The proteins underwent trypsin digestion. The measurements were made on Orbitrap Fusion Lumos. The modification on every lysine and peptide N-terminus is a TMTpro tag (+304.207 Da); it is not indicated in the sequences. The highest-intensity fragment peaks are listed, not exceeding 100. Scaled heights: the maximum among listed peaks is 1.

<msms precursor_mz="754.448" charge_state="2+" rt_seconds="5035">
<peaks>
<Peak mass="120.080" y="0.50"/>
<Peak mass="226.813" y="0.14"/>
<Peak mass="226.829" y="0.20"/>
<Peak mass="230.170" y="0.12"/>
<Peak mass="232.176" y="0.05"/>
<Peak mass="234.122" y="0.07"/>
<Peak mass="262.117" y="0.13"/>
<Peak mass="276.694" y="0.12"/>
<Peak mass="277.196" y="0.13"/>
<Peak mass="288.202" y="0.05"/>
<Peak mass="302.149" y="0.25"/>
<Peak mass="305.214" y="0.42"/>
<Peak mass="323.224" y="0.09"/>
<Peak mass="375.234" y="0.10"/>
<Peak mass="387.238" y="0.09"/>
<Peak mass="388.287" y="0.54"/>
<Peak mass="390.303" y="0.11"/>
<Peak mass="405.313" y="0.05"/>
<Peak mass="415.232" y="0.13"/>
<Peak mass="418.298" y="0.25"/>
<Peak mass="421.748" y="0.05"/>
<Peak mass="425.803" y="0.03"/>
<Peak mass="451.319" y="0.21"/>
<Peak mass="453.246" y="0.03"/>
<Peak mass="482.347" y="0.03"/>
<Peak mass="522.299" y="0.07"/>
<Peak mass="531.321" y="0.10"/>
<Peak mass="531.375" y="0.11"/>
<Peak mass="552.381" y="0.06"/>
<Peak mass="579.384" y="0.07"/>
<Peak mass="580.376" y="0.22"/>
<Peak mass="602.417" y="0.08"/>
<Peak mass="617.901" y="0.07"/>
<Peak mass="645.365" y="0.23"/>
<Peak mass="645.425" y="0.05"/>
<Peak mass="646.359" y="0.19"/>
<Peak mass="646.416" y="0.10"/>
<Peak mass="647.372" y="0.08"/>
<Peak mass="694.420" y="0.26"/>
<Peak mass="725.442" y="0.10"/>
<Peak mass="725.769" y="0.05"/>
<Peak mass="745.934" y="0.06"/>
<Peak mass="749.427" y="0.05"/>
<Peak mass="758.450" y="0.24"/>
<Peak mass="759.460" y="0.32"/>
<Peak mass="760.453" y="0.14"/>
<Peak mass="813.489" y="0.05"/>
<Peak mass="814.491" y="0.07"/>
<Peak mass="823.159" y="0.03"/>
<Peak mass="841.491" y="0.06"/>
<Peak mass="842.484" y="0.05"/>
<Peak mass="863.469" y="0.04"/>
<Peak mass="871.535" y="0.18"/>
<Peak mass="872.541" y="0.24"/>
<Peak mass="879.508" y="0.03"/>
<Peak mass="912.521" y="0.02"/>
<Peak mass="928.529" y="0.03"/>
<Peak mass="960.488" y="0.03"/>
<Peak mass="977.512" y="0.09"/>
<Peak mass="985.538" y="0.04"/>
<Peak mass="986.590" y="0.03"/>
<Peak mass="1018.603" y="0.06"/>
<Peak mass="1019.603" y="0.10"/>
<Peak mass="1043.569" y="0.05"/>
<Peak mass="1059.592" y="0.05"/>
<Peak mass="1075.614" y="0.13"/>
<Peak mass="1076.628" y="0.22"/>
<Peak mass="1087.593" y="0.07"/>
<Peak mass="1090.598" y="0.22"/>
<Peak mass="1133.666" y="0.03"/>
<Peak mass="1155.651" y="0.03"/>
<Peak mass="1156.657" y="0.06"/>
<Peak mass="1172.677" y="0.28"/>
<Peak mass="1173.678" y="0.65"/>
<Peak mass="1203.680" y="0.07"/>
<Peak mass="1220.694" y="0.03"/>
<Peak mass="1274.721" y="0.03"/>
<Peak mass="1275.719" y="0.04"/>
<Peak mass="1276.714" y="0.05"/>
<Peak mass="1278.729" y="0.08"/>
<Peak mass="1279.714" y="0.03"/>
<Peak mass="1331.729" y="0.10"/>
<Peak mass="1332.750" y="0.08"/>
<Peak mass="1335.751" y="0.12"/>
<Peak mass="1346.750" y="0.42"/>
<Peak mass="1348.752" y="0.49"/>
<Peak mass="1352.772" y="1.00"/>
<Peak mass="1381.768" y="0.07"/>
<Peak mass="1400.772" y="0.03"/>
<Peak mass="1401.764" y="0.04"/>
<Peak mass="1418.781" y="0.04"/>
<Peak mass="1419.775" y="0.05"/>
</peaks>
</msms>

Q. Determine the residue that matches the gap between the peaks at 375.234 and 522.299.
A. Measured gap 147.065 versus residue mass 147.068: a match to phenylalanine (F).

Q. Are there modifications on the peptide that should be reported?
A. No, there is none to report.

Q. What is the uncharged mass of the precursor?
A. It comes to 1506.881 Da, via (m/z − 1.00728) × 2.

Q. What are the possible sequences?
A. {"ILNNINFSLR": "confident, 99%"}

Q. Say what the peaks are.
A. 120.080 (immonium F); 288.202 (y(2)); 305.214 (intact tag); 375.234 (y(3)); 390.303 (a(1)); 418.298 (b(1)); 522.299 (y(4)); 531.375 (b(2)); 645.425 (b(3)); 745.934 (prec-NH3 2+); 749.427 (y(6)); 759.460 (b(4)); 863.469 (y(7)); 872.541 (b(5)); 960.488 (y(8)-NH3); 977.512 (y(8)); 986.590 (b(6)); 1090.598 (y(9)); 1133.666 (b(7)); 1203.680 (b(8)-NH3); 1220.694 (b(8))

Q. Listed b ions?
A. b1, b2, b3, b4, b5, b6, b7 and b8.

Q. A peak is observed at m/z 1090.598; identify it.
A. The identity of the m/z 1090.598 peak is y(9): the last 9 residues (LNNINFSLR), charge 1+.

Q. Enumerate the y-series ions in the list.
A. y2, y3, y4, y6, y7, y8 and y9.